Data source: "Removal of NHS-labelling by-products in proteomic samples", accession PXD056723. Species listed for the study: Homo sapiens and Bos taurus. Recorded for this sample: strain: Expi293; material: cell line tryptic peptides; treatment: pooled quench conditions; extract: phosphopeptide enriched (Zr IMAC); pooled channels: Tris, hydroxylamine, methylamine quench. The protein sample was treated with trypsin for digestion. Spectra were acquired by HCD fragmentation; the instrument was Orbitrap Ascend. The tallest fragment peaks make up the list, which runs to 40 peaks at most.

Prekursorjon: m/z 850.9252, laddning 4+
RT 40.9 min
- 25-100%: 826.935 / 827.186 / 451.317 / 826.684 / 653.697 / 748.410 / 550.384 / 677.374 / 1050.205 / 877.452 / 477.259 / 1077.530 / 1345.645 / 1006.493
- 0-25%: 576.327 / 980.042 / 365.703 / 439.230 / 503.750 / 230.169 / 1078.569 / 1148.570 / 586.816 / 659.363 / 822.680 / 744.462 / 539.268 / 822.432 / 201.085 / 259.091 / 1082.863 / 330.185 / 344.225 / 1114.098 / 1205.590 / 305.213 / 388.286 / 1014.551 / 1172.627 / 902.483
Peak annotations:
mz,ion
201.085,internal-AE
259.091,internal-EE
305.213,tag ion
344.225,y(3)++
451.317,y(1)
477.259,b(2)
550.384,y(2)
576.327,b(3)
586.816,y(8)++
659.363,b(4)-H2O
677.374,b(4)
744.462,y(4)
748.410,b(5)
877.452,b(6)
1006.493,b(7)
1077.530,b(8)
1148.570,b(9)
1172.627,y(8)
1205.590,b(10)
1345.645,b(12)-H3PO4
Candidate sequences:
* (tmtpro)-GDVTAEEAAGAS(ph)PAK(tmtpro)ANGQENGHVK(tmtpro) (99%)
Calculated monoisotopic mass: 3399.7242 Da
Error: -15.4 ppm
Species: Homo sapiens
Neutral mass: 3399.672 Da
Order not fixed by the main ion series: G1-D2, A11-N17, G18-N21